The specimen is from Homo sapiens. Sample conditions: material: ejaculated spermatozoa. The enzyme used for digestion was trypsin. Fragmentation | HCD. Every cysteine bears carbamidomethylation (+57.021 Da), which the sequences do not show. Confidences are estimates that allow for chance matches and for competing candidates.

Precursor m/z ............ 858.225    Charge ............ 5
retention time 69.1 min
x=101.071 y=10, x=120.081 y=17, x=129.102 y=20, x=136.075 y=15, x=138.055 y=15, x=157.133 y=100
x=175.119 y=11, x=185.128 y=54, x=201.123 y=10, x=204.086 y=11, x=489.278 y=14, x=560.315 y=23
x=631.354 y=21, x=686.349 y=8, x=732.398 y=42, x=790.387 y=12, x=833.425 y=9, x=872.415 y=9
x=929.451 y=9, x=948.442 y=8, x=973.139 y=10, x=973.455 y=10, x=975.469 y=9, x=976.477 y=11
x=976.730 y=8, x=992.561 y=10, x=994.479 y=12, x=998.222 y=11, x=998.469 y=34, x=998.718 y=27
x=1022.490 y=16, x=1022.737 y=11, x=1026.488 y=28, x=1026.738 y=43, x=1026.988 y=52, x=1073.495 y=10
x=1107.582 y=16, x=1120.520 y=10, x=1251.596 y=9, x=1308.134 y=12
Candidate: AILSNEATKSDLQMAVLSFEKDDDHNGHIDFITAASNLR
Assignment confidence: fairly confident, 90%
Other possibilities: none
Matched intensity: 51%
Backbone bonds with an ion: 14 of 38
Species: Homo sapiens
Observed mass: 4286.089 Da
Order taken from the database: A1-I2, L3-K9, S10-Q13, M14-V16, S18-D22, H25-I29, F31-I32, S36-L38
Assignments: 175.119 -> y1, 489.278 -> y4, 560.315 -> y5, 631.354 -> y6, 732.398 -> y7, 992.561 -> y9, 1107.582 -> y10, 833.425 -> y15^2, 948.442 -> y17^2, 1251.596 -> y22^2, 1308.134 -> y23^2, 872.415 -> y23^3, 1120.520 -> y30^3, 185.128 -> b2, 686.349 -> b13^2, 157.133 -> a2, 201.123 -> internal LS, 101.071 -> imm(Q), 120.081 -> imm(F)